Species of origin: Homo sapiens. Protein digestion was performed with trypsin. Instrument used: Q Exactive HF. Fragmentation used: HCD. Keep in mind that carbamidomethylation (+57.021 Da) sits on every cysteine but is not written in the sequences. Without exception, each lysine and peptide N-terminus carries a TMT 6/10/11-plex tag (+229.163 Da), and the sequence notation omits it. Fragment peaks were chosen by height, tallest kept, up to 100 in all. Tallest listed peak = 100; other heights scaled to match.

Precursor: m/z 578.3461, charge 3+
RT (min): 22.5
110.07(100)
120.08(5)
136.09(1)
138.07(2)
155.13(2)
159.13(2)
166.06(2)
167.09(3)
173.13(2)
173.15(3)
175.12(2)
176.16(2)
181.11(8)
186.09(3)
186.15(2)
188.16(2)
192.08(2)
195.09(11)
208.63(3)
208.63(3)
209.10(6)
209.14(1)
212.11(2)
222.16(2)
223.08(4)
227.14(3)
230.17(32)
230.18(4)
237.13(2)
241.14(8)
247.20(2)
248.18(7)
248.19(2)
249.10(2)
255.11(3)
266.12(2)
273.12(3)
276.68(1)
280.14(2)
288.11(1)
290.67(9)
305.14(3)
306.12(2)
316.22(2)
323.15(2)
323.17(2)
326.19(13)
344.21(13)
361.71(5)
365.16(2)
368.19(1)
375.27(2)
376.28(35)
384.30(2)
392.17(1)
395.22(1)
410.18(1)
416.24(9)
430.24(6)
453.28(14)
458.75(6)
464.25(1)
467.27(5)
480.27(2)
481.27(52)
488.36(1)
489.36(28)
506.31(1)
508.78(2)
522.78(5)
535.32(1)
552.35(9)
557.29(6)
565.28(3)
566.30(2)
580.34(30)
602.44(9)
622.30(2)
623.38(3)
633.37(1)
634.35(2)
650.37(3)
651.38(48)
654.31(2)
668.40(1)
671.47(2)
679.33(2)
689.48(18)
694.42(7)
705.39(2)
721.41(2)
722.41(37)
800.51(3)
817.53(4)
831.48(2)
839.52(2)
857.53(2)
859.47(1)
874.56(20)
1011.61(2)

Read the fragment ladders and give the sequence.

The precursor sits at m/z 578.3461 with charge 3+, so the neutral mass is 1732.016 Da.

The y-ion series, read from the C-terminus, with a start of 19.018 (water plus a proton):
y1 376.28: +357.26 = K(+229.16)
y2 489.36: +113.08 = L/I
y3 602.44: +113.08 = L/I
y4 689.48: +87.04 = S
y5 817.53: +128.05 = Q
y6 874.56: +57.03 = G
y7 1011.61: +137.05 = H
Remaining mass between the last y ion and MH+: 721.41 = residues left unassigned

Stepping through the b ions from the N-terminus, beginning from a proton (1.007):
b1 344.21: +343.20 = N with the terminal +229.16
b2 481.27: +137.06 = H
b3 580.34: +99.07 = V
b4 651.38: +71.04 = A
b5 722.41: +71.03 = A
b6 859.47: +137.06 = H

Spectrum assigned to NHVAAHGQSLLK (calc. 1732.015 Da). Caveat: nothing in these steps tells L from I.

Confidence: very strong, 99%
Matched peaks:
* 110.07 = imm(H)
* 167.09 = int. HG-28
* 181.11 = int. AH-28
* 186.09 = int. GQ
* 195.09 = int. HG
* 209.10 = int. AH
* 209.14 = int. HV-28
* 230.17 = whole tag
* 237.13 = int. HV
* 241.14 = b2^2
* 255.11 = int. GQS-18
* 266.12 = int. AHG
* 273.12 = int. GQS
* 280.14 = int. AAH
* 290.67 = b3^2
* 316.22 = a1
* 323.15 = int. HGQ
* 326.19 = b4^2
* 344.21 = b1
* 361.71 = b5^2
* 376.28 = y1
* 410.18 = int. HGQS
* 430.24 = b6^2
* 453.28 = a2
* 458.75 = b7^2
* 464.25 = b2-17
* 481.27 = b2
* 489.36 = y2
* 506.31 = y7^2
* 522.78 = b8^2
* 552.35 = a3
* 557.29 = b9-18^2
* 566.30 = b9^2
* 580.34 = b3
* 602.44 = y3
* 623.38 = a4
* 633.37 = b4-18
* 634.35 = b4-17
* 651.38 = b4
* 671.47 = y4-18
* 689.48 = y4
* 694.42 = a5
* 705.39 = b5-17
* 722.41 = b5
* 800.51 = y5-17
* 817.53 = y5
* 831.48 = a6
* 857.53 = y6-17
* 859.47 = b6
* 874.56 = y6
* 1011.61 = y7